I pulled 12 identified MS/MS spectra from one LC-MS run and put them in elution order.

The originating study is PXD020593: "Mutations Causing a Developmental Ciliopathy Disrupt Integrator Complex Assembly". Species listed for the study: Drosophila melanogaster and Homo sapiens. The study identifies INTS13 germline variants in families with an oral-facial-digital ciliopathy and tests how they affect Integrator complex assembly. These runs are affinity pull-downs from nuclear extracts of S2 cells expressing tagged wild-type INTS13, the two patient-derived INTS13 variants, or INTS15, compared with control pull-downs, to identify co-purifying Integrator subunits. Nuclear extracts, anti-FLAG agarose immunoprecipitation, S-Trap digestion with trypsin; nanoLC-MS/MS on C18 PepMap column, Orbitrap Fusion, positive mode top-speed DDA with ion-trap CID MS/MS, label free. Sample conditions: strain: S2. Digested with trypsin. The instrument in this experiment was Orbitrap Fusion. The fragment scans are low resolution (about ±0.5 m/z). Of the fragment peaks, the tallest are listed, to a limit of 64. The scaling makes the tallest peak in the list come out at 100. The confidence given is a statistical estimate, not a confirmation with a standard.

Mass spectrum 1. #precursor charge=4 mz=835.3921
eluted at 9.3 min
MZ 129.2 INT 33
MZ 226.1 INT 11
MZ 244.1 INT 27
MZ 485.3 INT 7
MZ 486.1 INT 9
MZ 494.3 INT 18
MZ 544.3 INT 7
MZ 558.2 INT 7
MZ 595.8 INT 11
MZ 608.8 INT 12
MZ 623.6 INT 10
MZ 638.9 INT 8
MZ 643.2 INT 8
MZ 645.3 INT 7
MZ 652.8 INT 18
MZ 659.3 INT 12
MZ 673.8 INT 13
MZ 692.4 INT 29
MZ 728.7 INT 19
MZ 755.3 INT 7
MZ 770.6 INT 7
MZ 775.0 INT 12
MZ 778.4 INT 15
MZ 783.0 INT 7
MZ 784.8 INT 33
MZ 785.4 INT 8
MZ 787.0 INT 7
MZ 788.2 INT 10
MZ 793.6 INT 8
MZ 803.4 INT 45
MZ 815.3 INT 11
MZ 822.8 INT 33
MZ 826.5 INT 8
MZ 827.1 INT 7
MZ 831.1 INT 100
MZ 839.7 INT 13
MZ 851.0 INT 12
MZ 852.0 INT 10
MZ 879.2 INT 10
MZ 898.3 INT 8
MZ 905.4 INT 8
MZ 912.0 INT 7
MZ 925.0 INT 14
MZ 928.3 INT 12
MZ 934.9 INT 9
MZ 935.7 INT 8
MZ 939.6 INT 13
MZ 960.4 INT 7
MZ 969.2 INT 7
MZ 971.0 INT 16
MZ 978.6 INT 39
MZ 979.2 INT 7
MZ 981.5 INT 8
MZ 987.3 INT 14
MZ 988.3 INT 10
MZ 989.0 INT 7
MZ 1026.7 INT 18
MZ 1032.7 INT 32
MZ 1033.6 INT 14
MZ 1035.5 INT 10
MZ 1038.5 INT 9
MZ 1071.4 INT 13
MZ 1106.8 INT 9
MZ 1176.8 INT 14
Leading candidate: KPESC(+57.02)GEKAPAVEPTHSTDASQKDDDEGKPK, high
Fragment matches: 129.2 = y1-H2O; 226.1 = b2; 244.1 = y2; 494.3 = b9++; 558.2 = y5; 652.8 = y18+++; 659.3 = b6; 728.7 = y20+++; 784.8 = y22+++; 788.2 = b7 or y7; 831.1 = precursor-H2O++++; 879.2 = y16++; 898.3 = b8-H2O; 971.0 = b27+++; 978.6 = y18++; 987.3 = b9; 988.3 = b9 M+1; 1032.7 = b29+++; 1176.8 = y22++

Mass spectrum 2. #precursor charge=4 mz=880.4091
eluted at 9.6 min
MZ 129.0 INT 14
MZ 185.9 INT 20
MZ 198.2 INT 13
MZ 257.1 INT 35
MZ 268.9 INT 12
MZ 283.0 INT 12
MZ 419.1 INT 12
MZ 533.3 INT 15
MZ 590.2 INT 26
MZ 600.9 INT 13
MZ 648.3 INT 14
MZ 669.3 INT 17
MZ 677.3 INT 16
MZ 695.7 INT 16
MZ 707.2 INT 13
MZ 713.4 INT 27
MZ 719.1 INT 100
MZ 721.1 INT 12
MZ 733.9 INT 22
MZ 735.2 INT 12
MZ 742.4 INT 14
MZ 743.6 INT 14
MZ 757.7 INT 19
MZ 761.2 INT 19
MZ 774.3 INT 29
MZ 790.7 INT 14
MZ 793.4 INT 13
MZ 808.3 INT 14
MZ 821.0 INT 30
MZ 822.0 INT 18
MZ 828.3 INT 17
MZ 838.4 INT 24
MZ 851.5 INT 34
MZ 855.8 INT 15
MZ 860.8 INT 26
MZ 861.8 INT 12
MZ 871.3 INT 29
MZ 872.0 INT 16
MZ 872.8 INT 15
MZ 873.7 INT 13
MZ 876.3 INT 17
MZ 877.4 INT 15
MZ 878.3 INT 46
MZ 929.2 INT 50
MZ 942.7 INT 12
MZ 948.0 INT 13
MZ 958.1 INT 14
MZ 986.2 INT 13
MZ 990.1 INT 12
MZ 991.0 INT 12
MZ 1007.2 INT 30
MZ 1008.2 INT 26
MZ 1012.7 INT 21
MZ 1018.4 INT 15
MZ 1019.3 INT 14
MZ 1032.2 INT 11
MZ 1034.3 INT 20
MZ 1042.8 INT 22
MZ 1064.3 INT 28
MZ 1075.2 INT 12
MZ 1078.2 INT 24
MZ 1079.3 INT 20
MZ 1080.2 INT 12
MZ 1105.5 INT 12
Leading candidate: RLAGDQTEEQKQQQGSAGGNAAGSAAEGSGSGNASNK, high
Fragment matches: 257.1 = b5++; 419.1 = y4; 590.2 = y6; 677.3 = y7; 719.1 = b21+++; 733.9 = y8; 821.0 = y9 or b14++; 871.3 = b8; 878.3 = y10; 929.2 = b29+++; 1007.2 = y11; 1078.2 = y12; 1079.3 = y12 M+1

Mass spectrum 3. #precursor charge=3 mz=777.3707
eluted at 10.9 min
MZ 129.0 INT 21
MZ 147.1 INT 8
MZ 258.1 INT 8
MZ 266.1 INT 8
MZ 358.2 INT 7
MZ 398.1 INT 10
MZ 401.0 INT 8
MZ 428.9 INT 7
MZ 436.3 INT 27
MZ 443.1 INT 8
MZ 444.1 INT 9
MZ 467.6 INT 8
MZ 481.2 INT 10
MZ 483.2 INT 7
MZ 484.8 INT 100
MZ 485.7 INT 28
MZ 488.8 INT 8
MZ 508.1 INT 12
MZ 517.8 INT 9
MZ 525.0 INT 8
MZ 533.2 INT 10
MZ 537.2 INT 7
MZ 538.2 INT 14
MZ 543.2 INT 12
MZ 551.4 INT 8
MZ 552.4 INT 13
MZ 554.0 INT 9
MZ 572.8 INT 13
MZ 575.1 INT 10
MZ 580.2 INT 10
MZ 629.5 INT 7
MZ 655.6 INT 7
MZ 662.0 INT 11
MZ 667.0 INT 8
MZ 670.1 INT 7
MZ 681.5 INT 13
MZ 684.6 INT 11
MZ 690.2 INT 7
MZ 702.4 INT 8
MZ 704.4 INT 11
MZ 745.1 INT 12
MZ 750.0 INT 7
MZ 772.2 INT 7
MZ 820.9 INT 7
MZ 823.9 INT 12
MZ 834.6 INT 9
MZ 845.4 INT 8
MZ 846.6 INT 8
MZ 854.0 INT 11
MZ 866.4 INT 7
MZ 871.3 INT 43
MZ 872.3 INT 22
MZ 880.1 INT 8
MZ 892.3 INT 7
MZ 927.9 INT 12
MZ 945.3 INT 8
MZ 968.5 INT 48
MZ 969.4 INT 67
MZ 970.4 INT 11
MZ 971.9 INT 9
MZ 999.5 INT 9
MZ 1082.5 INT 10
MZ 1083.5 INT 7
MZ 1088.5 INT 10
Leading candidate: SGTSQTTGNQGTGANPPANTAAAQK, high
Fragment matches: 129.0 = y1-H2O; 147.1 = y1; 258.1 = y2-NH3; 436.3 = y9++; 443.1 = b5-H2O; 444.1 = b5-NH3; 484.8 = y10++; 580.2 = b13-H2O++; 702.4 = b8-H2O; 834.6 = y18++; 871.3 = y9 or b19++; 945.3 = b10-NH3; 968.5 = y10; 999.5 = y21++; 1082.5 = y11

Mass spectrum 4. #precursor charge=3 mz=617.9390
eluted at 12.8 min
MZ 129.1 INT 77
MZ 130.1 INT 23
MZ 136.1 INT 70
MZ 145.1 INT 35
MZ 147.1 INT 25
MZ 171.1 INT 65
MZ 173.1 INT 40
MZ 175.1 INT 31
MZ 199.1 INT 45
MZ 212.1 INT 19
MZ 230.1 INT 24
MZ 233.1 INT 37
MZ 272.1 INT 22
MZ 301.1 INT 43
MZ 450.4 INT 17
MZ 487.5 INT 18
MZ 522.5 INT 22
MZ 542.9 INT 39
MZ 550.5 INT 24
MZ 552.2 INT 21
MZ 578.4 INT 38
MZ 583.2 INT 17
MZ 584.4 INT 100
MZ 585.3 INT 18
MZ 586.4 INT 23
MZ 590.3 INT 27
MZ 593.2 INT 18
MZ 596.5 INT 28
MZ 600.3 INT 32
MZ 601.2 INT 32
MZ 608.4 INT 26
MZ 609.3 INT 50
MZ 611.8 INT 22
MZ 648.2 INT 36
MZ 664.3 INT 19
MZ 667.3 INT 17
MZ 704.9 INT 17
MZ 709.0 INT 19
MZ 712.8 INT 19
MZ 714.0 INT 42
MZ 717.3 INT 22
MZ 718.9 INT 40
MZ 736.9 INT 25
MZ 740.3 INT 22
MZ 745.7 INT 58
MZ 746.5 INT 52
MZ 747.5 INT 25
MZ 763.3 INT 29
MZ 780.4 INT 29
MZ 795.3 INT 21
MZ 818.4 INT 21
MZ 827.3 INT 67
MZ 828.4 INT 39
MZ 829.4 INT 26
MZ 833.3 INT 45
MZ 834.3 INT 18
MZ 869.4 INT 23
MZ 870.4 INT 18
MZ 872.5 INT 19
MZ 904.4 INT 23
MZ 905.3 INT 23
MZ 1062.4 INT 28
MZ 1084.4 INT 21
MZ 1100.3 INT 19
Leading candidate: TPYGTM(+15.99)TPSHDGSMTPR, very high
Fragment matches: 136.1 = imm Y; 171.1 = a2; 175.1 = y1; 199.1 = b2; 272.1 = y2; 301.1 = y8+++; 542.9 = y10++; 552.2 = y15+++; 584.4 = y16+++ or y11-H2O++; 593.2 = y11++; 648.2 = y6; 667.3 = b6; 717.3 = y13++; 736.9 = y14-H2O++; 740.3 = b14++ or a7; 745.7 = y14++; 763.3 = y7; 818.4 = y15-H2O++; 827.3 = y15++; 1084.4 = y10

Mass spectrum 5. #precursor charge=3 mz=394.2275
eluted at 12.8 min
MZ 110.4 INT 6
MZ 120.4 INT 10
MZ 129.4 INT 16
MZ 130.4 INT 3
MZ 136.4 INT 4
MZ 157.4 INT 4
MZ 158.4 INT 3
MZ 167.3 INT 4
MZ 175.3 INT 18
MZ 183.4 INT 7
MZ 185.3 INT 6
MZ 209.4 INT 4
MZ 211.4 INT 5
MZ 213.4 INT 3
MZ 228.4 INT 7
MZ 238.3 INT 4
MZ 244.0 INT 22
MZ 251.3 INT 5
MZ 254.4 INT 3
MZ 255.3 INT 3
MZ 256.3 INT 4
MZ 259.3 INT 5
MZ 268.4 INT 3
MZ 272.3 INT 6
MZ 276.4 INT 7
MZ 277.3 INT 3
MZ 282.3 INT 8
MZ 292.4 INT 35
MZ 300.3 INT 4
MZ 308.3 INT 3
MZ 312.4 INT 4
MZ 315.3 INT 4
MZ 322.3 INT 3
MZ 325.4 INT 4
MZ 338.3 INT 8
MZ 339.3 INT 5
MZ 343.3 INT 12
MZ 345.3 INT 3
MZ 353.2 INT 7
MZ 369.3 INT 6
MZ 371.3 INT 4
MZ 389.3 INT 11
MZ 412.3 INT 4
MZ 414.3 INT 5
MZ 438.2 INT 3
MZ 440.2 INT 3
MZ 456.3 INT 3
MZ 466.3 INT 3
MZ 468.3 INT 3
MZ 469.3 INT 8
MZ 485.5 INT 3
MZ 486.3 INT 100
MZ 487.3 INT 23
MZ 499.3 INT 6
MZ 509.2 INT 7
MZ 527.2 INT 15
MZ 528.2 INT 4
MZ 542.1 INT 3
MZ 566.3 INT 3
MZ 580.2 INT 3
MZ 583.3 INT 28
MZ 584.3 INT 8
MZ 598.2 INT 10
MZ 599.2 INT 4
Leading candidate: VKDPSAPPLTR, very high
Fragment matches: 175.3 = y1; 244.0 = y4++; 292.4 = y5++; 343.3 = b3; 389.3 = y3; 440.2 = b4; 469.3 = y4-NH3; 486.3 = y4; 487.3 = y4 M+1; 527.2 = b5; 528.2 = b5 M+1; 583.3 = y5; 584.3 = y5 M+1; 598.2 = b6; 599.2 = b6 M+1

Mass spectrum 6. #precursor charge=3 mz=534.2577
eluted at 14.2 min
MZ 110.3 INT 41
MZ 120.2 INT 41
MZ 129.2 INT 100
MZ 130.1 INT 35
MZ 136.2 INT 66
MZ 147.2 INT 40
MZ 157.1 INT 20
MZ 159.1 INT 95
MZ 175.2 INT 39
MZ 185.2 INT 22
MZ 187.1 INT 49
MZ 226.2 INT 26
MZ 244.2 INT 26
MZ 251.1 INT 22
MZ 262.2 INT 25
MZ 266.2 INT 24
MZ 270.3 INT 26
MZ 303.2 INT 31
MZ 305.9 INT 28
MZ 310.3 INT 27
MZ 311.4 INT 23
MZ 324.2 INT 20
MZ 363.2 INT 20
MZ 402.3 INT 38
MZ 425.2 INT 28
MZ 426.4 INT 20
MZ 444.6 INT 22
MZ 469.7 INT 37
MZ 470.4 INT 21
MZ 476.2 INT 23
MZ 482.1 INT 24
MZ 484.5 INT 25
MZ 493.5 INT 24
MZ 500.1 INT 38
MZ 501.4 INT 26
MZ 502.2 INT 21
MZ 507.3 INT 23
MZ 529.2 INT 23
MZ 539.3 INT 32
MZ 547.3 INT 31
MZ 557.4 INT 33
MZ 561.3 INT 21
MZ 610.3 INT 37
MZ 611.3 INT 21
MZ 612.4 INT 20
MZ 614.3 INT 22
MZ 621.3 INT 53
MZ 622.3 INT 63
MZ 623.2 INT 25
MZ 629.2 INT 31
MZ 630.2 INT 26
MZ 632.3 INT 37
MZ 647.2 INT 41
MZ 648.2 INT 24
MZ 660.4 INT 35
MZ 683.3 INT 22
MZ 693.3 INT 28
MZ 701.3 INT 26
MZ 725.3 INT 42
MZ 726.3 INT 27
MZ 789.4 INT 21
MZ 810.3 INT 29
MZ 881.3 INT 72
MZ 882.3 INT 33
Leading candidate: HQLQDAADTPVYDK, very high
Fragment matches: 110.3 = imm H; 136.2 = imm Y; 147.2 = y1; 244.2 = y2-H2O; 262.2 = y2; 266.2 = b2; 425.2 = y3; 507.3 = b4; 539.3 = b10++; 621.3 = y5; 622.3 = b5; 623.2 = b5 M+1; 693.3 = b6

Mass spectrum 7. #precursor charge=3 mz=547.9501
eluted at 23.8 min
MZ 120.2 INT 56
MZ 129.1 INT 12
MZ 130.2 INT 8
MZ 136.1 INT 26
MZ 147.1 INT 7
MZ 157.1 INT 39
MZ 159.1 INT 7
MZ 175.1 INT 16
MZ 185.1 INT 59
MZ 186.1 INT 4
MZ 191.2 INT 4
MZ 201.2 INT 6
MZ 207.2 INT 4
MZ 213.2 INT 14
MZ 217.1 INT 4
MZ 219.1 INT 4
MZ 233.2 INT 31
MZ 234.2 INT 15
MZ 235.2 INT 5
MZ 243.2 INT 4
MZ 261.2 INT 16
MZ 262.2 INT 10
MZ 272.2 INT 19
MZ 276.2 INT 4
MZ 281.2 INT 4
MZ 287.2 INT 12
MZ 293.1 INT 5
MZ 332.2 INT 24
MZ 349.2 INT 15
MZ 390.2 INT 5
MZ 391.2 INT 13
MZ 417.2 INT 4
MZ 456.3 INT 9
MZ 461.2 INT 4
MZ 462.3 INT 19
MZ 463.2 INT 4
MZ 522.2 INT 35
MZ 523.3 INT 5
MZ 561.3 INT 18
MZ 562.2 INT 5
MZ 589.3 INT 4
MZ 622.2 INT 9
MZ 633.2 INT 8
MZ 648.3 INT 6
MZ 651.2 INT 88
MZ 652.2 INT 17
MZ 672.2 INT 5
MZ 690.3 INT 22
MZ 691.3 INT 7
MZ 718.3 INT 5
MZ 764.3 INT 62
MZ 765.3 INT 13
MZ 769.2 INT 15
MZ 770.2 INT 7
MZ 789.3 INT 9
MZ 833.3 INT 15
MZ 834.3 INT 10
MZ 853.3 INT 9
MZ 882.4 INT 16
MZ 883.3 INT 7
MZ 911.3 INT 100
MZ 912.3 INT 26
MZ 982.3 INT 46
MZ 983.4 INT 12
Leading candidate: FKEIAEAYEVLSDK, very high
Fragment matches: 120.2 = imm F; 129.1 = y1-H2O; 136.1 = imm Y; 147.1 = y1; 175.1 = y3++; 276.2 = b2; 281.2 = y5++; 332.2 = y3-NH3; 349.2 = y3; 462.3 = y4; 463.2 = y4 M+1; 561.3 = y5; 562.2 = y5 M+1; 589.3 = b5; 690.3 = y6; 691.3 = y6 M+1; 718.3 = b6; 789.3 = b7; 853.3 = y7

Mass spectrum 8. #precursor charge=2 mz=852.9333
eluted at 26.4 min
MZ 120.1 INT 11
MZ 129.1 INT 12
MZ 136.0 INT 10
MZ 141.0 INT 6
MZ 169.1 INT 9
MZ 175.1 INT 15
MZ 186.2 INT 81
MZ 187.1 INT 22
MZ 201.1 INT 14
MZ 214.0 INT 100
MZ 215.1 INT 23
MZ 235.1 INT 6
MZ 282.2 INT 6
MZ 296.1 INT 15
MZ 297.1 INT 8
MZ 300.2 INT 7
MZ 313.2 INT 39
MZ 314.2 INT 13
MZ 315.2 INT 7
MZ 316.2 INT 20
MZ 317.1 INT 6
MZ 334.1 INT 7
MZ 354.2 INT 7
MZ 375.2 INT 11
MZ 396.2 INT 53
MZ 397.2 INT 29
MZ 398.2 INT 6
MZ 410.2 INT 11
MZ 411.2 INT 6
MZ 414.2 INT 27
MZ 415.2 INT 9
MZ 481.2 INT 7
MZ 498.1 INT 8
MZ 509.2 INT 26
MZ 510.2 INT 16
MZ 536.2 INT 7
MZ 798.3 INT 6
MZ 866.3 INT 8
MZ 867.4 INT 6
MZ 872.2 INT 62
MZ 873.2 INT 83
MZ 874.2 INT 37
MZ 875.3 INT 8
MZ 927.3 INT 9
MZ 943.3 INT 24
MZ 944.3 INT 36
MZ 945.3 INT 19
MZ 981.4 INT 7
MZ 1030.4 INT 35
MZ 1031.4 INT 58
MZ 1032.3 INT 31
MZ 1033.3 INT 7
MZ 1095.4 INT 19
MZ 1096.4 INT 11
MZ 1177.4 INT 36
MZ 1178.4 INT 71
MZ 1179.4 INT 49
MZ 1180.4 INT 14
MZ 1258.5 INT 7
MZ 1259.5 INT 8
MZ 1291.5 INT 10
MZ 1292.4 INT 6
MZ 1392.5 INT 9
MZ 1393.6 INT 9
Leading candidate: FSVLYNDSQYIVTR, high
Fragment matches: 136.0 = imm Y; 175.1 = y1; 235.1 = b2; 316.2 = b3-H2O; 334.1 = b3; 375.2 = y3; 866.3 = y7; 981.4 = y8; 1095.4 = y9; 1096.4 = y9 M+1; 1258.5 = y10

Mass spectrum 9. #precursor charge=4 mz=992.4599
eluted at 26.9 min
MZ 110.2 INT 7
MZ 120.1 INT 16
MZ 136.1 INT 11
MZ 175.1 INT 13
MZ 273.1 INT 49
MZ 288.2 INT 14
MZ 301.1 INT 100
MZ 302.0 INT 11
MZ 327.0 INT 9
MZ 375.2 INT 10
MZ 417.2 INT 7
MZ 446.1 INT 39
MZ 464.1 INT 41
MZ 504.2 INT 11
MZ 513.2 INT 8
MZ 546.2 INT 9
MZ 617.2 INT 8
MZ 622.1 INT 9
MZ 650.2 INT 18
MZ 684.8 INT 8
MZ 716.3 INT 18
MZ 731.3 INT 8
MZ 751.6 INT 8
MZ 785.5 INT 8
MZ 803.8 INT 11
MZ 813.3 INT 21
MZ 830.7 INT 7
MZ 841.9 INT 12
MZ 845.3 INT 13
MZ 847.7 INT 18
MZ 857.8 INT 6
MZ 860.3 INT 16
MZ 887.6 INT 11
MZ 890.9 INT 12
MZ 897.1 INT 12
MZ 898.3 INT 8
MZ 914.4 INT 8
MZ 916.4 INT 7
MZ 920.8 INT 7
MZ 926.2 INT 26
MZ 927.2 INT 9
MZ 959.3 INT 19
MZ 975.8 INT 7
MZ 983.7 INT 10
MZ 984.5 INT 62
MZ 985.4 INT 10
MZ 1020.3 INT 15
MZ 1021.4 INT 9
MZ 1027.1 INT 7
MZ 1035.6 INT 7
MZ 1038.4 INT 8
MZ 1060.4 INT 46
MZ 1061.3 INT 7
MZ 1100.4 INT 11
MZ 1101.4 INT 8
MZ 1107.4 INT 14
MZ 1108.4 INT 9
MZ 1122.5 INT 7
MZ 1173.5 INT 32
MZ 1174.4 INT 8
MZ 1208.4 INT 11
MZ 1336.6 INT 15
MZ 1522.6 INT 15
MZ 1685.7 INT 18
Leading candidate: ETNQLESVHHPFTLPHSDDLENFATSC(+57.02)ENLESIR, high
Fragment matches: 120.1 = imm F; 175.1 = y1; 288.2 = y2; 327.0 = b3-H2O; 375.2 = y3; 504.2 = y4; 617.2 = y5; 731.3 = y6; 847.7 = b22+++; 860.3 = y7; 1020.3 = y8; 1035.6 = b18++; 1038.4 = b9; 1107.4 = y9; 1108.4 = y9 M+1; 1208.4 = y10; 1522.6 = y13-H2O

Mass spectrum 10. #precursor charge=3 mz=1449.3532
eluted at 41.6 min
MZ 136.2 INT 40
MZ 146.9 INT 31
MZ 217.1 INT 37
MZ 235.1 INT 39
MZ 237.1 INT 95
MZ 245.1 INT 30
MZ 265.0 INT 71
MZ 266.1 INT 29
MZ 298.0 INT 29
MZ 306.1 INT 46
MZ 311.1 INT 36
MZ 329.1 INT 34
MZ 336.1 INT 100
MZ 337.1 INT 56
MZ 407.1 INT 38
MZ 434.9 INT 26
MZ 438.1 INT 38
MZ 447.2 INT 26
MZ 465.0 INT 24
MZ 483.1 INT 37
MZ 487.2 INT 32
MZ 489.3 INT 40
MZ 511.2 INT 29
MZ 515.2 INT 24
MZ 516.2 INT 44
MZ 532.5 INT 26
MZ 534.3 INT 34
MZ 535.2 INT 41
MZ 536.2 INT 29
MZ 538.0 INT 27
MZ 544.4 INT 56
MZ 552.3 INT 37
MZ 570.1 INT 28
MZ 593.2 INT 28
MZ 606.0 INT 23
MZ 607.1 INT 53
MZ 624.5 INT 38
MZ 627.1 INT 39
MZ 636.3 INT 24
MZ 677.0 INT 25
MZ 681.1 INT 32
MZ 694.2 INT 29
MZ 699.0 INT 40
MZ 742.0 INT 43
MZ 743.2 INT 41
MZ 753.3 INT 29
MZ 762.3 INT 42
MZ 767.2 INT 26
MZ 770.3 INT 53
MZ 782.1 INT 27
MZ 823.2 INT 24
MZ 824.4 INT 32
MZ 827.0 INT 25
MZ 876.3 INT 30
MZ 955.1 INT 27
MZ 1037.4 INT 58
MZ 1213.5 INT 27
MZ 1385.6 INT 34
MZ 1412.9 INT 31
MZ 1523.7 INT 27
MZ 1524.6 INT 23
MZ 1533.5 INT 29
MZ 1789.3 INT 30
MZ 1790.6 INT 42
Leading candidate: TYAFSEAPLSTIDVPFRNPSDADAWAPFLETLTDAEMEK, high
Fragment matches: 136.2 = imm Y; 146.9 = y1; 237.1 = a2; 265.0 = b2; 336.1 = b3; 407.1 = y3; 465.0 = b4-H2O; 483.1 = b4; 536.2 = y4; 570.1 = b5; 607.1 = y5; 762.3 = y13++; 770.3 = b7; 823.2 = y7; 1037.4 = y9; 1523.7 = y13; 1524.6 = y13 M+1; 1533.5 = y27++; 1789.3 = y32++

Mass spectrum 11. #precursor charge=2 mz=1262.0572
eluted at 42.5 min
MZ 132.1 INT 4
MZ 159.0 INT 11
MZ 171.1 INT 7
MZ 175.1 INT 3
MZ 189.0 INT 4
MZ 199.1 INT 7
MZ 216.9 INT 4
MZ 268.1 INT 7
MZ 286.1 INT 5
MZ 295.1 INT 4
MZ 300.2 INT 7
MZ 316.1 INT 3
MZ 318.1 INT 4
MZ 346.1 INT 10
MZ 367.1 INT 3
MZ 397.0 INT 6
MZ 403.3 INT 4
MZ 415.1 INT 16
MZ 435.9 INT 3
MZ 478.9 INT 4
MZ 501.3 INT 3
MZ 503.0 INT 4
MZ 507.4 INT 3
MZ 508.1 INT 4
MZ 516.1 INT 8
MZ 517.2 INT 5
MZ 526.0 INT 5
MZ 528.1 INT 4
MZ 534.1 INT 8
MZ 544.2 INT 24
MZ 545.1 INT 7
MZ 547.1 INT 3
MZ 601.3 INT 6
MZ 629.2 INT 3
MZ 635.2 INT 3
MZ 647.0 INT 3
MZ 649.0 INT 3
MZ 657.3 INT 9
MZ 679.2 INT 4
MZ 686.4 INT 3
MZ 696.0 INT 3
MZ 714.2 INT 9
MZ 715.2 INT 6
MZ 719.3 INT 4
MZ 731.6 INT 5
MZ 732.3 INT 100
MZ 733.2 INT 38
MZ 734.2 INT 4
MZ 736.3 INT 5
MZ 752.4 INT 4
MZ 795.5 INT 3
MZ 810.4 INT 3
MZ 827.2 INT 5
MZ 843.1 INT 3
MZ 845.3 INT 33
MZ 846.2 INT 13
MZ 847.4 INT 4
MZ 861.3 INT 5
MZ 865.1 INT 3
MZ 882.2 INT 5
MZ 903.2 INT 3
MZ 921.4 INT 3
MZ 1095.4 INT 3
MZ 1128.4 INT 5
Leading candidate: YMMLASAC(+57.02)TNMAFWLPTSEEGL, high
Fragment matches: 132.1 = y1; 159.0 = imm W; 171.1 = y2-H2O; 189.0 = y2; 295.1 = b2; 318.1 = y3; 516.1 = y5-H2O; 534.1 = y5; 635.2 = y6; 679.2 = b6-H2O; 714.2 = y7-H2O; 732.3 = y7; 733.2 = y7 M+1; 827.2 = y8-H2O; 845.3 = y8; 846.2 = y8 M+1

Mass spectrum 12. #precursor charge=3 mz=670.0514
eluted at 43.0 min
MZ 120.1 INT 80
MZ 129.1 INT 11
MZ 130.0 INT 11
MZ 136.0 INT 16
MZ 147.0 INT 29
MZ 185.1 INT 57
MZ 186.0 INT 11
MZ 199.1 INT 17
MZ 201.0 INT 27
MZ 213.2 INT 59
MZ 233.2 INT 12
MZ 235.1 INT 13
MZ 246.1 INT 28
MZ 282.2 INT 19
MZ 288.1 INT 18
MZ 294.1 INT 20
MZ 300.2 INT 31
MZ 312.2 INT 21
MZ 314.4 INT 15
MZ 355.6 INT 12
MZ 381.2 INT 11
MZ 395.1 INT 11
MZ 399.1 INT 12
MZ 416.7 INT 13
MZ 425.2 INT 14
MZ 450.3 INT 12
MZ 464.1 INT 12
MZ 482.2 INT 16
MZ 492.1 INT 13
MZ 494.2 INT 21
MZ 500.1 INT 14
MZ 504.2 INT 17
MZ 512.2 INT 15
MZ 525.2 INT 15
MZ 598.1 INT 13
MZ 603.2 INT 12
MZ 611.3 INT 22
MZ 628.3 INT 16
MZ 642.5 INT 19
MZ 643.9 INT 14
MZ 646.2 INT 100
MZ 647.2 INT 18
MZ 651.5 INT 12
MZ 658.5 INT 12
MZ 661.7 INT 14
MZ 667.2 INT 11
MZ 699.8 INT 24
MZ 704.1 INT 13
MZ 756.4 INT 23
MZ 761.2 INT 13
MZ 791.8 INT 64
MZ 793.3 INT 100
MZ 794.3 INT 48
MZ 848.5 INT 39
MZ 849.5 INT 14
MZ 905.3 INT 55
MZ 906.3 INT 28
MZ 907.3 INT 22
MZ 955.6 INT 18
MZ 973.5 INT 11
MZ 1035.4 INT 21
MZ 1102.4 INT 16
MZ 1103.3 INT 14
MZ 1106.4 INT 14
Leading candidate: VLVSLVSGFAELFGTELVK, very high
Fragment matches: 120.1 = imm F; 129.1 = y1-H2O; 147.0 = y1; 185.1 = a2; 213.2 = b2; 246.1 = y2; 294.1 = b3-H2O; 312.2 = b3; 381.2 = b4-H2O; 399.1 = b4; 494.2 = b5-H2O; 512.2 = b5; 611.3 = b6; 628.3 = y6-H2O; 646.2 = y6; 647.2 = y6 M+1; 699.8 = y13++; 761.2 = b15++; 793.3 = y7; 794.3 = y7 M+1; 848.5 = y16++; 973.5 = b10; 1035.4 = y9; 1102.4 = b11; 1103.3 = b11 M+1; 1106.4 = y10